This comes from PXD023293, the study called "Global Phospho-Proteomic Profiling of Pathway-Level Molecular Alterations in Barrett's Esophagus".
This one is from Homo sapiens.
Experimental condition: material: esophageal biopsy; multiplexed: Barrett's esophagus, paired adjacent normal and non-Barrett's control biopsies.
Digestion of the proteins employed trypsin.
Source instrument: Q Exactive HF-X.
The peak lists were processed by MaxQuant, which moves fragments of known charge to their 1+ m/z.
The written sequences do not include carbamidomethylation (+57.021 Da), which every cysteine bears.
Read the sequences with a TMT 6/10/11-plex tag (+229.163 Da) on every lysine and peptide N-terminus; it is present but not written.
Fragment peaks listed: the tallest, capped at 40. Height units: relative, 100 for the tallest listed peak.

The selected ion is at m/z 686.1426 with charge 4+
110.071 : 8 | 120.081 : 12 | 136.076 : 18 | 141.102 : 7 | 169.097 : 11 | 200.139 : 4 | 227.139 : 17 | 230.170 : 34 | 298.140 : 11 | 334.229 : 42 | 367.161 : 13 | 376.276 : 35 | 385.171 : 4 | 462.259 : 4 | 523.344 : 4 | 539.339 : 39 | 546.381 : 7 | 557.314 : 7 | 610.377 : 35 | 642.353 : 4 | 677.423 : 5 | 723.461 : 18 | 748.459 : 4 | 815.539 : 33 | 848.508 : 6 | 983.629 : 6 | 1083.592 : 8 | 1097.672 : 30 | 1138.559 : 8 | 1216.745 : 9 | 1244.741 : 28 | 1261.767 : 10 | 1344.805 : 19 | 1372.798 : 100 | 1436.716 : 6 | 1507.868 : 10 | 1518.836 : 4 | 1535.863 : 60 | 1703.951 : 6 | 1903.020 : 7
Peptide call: LKDPANFQYPAESVLAYK, 0.99
Mods: only the fixed ones | Elemental formula: C120[13C]12H204N25[15N]3O34 | Intensity explained: 76% | Species: Homo sapiens | Precursor neutral mass: 2740.541 Da | Stretches of unproven order: L1-D3, P4-A5, P10-A11, E12-V14
Ion assignments:
mz,ion
120.08,imm. F
136.08,imm. Y
141.10,int(PA-CO)
169.10,int(PA)
230.17,intact tag
298.14,int(PAE)
376.28,y1
385.17,int(PAES)
539.34,y2
610.38,y3
723.46,y4
815.54,b3
983.63,b5
1097.67,b6
1216.75,a7
1244.74,b7
1344.81,a8
1372.80,b8
1507.87,a9
1518.84,b9-NH3
1535.86,b9
1703.95,b11